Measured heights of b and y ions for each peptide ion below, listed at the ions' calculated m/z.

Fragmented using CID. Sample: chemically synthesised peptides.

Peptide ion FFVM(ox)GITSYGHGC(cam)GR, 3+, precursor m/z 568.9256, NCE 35
175.119[0.6] [y1]
225.100[0.1] [y4^2]
232.140[1.2] [y2]
293.629[1.8] [y5^2]
295.144[21.8] [b2]
322.140[1.5] [y6^2]
392.171[0.5] [y3]
394.213[8.1] [b3]
403.672[2.7] [y7^2]
449.193[2.5] [y4]
497.712[14.3] [y9^2]
541.248[14.5] [b4]
554.254[6.9] [y10^2]
582.764[26.9] [y11^2]
586.251[1.3] [y5]
598.269[1.5] [b5]
628.792[1.6] [b11^2]
643.273[2.8] [y6]
656.282[48.5] [y12^2]
705.816[100.0] [y13^2]
711.353[3.2] [b6]
737.318[0.3] [b13^2]
765.829[2.1] [b14^2]
779.350[14.5] [y14^2]
806.336[0.6] [y7]
812.401[0.7] [b7]
893.368[3.2] [y8]
899.433[0.6] [b8]
994.416[0.9] [y9]
1062.496[0.1] [b9]
1107.500[0.2] [y10]
1119.518[0.1] [b10]
1164.521[0.1] [y11]

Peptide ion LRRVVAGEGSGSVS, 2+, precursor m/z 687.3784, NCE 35
205.118[0.7] [y2]
270.192[4.5] [b2]
292.150[1.1] [y3]
349.172[2.0] [y4]
376.748[6.8] [b7^2]
426.294[7.4] [b3]
436.204[2.7] [y5]
441.269[94.9] [b8^2]
469.780[9.5] [b9^2]
493.225[6.5] [y6]
513.296[5.4] [b10^2]
525.362[3.9] [b4]
541.807[15.1] [b11^2]
585.323[100.0] [b12^2]
622.268[7.4] [y7]
624.430[7.6] [b5]
630.836[7.0] [y13^2]
634.857[73.7] [b13^2]
679.289[6.0] [y8]
695.468[1.7] [b6]
750.326[5.3] [y9]
752.489[6.9] [b7]
849.395[2.4] [y10]
881.532[10.2] [b8]
938.553[0.7] [b9]
948.463[1.6] [y11]
1082.607[1.6] [b11]
1104.564[11.3] [y12]
1169.639[2.0] [b12]
1268.707[0.2] [b13]

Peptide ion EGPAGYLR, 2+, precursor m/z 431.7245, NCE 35
175.119[13.1] [y1]
187.071[3.4] [b2]
254.648[0.4] [y4^2]
284.124[1.0] [b3]
288.203[62.1] [y2]
290.166[0.2] [y5^2]
338.692[51.2] [y6^2]
355.161[3.0] [b4]
367.203[2.7] [y7^2]
412.183[1.6] [b5]
451.266[35.5] [y3]
508.288[100.0] [y4]
575.246[1.1] [b6]
579.325[5.4] [y5]
676.378[6.0] [y6]
688.330[1.0] [b7]
733.399[0.5] [y7]

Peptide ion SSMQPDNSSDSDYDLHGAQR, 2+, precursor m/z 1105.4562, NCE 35
374.215[2.1] [y3]
431.236[31.4] [y4]
434.170[3.9] [b4]
568.295[22.8] [y5]
581.268[1.4] [y10^2]
646.250[5.3] [b6]
681.379[56.1] [y6]
682.297[17.6] [y12^2]
725.813[1.2] [y13^2]
760.293[6.1] [b7]
782.835[10.4] [y14^2]
796.406[28.6] [y7]
840.348[9.0] [y15^2]
847.325[6.5] [b8]
888.875[100.0] [y16^2]
934.357[6.8] [b9]
952.904[2.3] [y17^2]
954.371[2.1] [b18^2]
959.469[40.3] [y8]
1018.424[15.4] [y18^2]
1049.384[17.2] [b10]
1074.496[14.7] [y9]
1136.416[2.6] [b11]
1161.528[59.8] [y10]
1251.443[8.6] [b12]
1276.555[13.2] [y11]
1363.587[19.7] [y12]
1414.506[5.3] [b13]
1450.619[14.5] [y13]
1529.533[11.5] [b14]
1564.662[18.1] [y14]
1642.617[6.0] [b15]
1679.689[4.3] [y15]
1776.742[25.3] [y16]
1779.676[14.6] [b16]
1836.698[1.6] [b17]
1907.735[1.9] [b18]

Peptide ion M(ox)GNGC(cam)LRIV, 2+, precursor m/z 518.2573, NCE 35
205.064[17.6] [b2]
231.170[21.6] [y2]
319.107[13.6] [b3]
359.207[1.6] [y6^2]
376.129[8.5] [b4]
387.271[69.6] [y3]
403.176[74.4] [b7^2]
416.229[5.4] [y7^2]
459.718[100.0] [b8^2]
500.355[57.0] [y4]
536.159[6.6] [b5]
649.243[13.1] [b6]
660.386[17.7] [y5]
717.408[58.0] [y6]
805.344[41.5] [b7]
831.451[18.2] [y7]
888.472[6.0] [y8]
918.428[4.0] [b8]

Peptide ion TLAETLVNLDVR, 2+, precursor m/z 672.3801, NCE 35
215.139[8.0] [b2]
274.187[26.1] [y2]
286.176[8.0] [b3]
358.208[0.2] [y6^2]
389.214[26.5] [y3]
415.219[12.7] [b4]
465.274[2.8] [y8^2]
502.298[17.9] [y4]
516.266[10.7] [b5]
529.796[1.8] [y9^2]
565.314[18.5] [y10^2]
616.341[79.9] [y5]
621.856[0.6] [y11^2]
629.350[39.9] [b6]
715.410[100.0] [y6]
728.419[21.9] [b7]
828.494[35.4] [y7]
842.462[7.1] [b8]
929.541[37.1] [y8]
955.546[16.7] [b9]
1058.584[16.9] [y9]
1070.573[17.1] [b10]
1129.621[35.7] [y10]
1169.641[8.6] [b11]
1242.705[0.1] [y11]

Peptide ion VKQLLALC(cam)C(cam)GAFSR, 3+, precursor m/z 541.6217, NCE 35
175.119[1.5] [y1]
205.113[0.2] [y3^2]
228.171[3.0] [b2]
235.160[0.2] [b4^2]
262.151[5.3] [y2]
327.221[1.8] [b6^2]
349.158[9.1] [y6^2]
356.229[1.9] [b3]
383.763[4.8] [b7^2]
409.219[16.6] [y3]
429.173[62.6] [y7^2]
463.778[10.1] [b8^2]
469.313[10.2] [b4]
480.257[6.2] [y4]
485.715[75.5] [y8^2]
521.234[100.0] [y9^2]
537.278[17.3] [y5]
572.304[1.9] [b10^2]
577.776[28.5] [y10^2]
582.397[37.2] [b5]
607.823[13.0] [b11^2]
634.318[4.5] [y11^2]
653.434[35.0] [b6]
681.357[5.4] [b12^2]
697.309[34.9] [y6]
698.347[23.6] [y12^2]
724.873[4.0] [b13^2]
762.395[2.8] [y13^2]
766.519[20.0] [b7]
857.339[14.9] [y7]
926.549[4.2] [b8]
970.423[1.9] [y8]
1041.460[1.0] [y9]
1086.580[1.1] [b9]
1154.545[0.1] [y10]
1214.638[0.3] [b11]